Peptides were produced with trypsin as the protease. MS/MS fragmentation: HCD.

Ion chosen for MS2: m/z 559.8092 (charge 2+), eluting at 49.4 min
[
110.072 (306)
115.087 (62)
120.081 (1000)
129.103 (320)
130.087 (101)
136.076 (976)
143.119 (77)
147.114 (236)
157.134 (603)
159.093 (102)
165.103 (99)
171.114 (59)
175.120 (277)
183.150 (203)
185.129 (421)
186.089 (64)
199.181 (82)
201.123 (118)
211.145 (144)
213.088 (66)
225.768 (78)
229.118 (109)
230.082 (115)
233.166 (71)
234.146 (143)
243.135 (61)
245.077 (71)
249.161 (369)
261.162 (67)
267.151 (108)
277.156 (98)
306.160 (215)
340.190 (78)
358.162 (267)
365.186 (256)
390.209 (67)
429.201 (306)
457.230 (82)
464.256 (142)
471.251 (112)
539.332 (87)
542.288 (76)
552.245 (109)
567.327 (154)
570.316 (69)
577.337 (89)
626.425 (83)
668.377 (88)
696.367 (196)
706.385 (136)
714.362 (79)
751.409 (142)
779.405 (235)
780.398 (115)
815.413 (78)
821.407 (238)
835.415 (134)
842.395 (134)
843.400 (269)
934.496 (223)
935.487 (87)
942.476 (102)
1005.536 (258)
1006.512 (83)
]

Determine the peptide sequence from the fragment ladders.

For precursor m/z 559.8092 and charge 2+: neutral mass 1117.604 Da.

From the C-terminus, the y series, with water plus one proton (19.018) as its origin:
y1 147.114: +128.096 = K
y2 234.146: +87.032 = S
y3 365.186: +131.040 = M
y4 464.256: +99.070 = V
y5 577.337: +113.081 = L/I
y6 706.385: +129.048 = E
y7 821.407: +115.022 = D
y8 934.496: +113.089 = L/I
y9 1005.536: +71.040 = A
How far from the last y ion to MH+? 113.08 = L/I

b series, read from the N-terminus, beginning at a proton (1.007):
b2 185.129: +184.122 = possibly A + L/I
b(n) 542.288: +357.159 = a stretch of undetermined residues

With a calculated mass of 1117.605 Da, IALDELVMSK is the matched peptide. Caveat: nothing in these steps tells L from I.

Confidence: high, 99%
Peak annotations: y1 (147.114), y2 (234.146), y3 (365.186), y4 (464.256), y5 (577.337), y6 (706.385), y7 (821.407), y8 (934.496), y9 (1005.536), b2 (185.129), b5 (542.288), y1-H2O (129.103), y1-NH3 (130.087), a2 (157.134), int LDE (358.162), int ALDE (429.201), int DELV (457.230)